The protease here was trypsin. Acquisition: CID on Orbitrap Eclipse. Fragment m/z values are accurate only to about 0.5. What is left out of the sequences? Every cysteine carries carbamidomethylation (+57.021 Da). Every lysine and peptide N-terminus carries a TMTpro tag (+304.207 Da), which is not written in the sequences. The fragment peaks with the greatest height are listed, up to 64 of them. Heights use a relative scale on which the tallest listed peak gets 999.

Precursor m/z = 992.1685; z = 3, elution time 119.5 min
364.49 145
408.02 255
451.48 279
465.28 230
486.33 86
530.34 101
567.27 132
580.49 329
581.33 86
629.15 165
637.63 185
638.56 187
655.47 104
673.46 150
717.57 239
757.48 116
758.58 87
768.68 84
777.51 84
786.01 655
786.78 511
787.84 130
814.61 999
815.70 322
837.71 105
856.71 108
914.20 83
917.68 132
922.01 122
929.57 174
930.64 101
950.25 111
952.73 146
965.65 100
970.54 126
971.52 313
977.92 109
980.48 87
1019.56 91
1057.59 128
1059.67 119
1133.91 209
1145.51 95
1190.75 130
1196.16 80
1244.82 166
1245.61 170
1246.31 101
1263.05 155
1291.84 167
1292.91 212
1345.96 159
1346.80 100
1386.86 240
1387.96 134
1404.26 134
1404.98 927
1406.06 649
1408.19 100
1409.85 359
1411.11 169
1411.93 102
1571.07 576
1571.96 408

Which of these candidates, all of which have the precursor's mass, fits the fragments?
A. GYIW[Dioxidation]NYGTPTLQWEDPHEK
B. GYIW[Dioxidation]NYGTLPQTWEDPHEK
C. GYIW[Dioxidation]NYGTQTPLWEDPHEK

B, sequence GYIW[Dioxidation]NYGTLPQTWEDPHEK.

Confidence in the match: probable
Assigned peaks: 451.48 [y1], 580.49 [y2], 717.57 [y3], 814.61 [y4], 408.02 [y4²⁺], 929.57 [y5], 1244.82 [y7], 1345.96 [y8], 673.46 [y8²⁺], 1571.07 [y10], 786.01 [y10²⁺], 638.56 [b3], 856.71 [b4], 970.54 [b5], 1190.75 [b7], 1291.84 [b8], 1404.98 [b9], 1263.05 [b18²⁺], 952.73 [b5-H2O], 1386.86 [b9-H2O], 950.25 [b13-H2O²⁺], 581.33 [y2 13C], 930.64 [y5 13C], 1346.80 [y8 13C], 1387.96 [b9-H2O 13C], 1406.06 [b9 13C], 1571.96 [y10 13C]